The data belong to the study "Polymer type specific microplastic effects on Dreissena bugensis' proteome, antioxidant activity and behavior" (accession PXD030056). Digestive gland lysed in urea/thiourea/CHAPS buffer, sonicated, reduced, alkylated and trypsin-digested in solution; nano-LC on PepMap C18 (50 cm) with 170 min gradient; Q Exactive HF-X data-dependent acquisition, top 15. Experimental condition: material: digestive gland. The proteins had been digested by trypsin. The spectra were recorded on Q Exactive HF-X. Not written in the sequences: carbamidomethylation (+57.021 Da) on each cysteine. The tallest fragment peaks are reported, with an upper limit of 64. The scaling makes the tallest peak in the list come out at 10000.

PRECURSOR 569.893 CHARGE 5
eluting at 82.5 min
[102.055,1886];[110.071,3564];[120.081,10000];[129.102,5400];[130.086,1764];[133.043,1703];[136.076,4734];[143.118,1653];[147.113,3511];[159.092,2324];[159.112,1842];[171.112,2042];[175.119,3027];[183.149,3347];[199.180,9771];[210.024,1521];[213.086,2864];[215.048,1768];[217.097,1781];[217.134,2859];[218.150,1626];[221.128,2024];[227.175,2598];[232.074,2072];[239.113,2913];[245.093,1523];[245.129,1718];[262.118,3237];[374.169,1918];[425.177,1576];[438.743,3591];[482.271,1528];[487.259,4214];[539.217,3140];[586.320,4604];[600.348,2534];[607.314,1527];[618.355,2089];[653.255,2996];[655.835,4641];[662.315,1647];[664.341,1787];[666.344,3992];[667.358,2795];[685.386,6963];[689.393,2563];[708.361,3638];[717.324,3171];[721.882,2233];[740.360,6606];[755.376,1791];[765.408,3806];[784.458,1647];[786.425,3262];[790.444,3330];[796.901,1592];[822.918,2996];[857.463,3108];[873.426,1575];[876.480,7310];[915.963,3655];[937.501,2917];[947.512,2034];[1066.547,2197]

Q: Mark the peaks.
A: b6 (685.386); b5 (586.320); y4 (487.259); y13(2+) (765.408); y16(2+) (915.963); H immonium (110.071); y6 (786.425); y7 (857.463); y1 (175.119); y14(2+) (822.918); y5 (600.348); W immonium (159.092); y12(2+) (721.882); E immonium (102.055); C(cam) immonium (133.043); b7 (784.458)

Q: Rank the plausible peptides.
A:
1) KINTEVVACSVDSPHTHLAWINTPR | 99%

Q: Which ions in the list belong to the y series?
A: y1, y4, y5, y6, y7, y12, y13, y14 and y16.

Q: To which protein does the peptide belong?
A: Thioredoxin peroxidase (DPMN_052952, A0A9D4CM38, Dreissena polymorpha), residues 121 to 145.

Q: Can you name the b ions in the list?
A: b5, b6 and b7.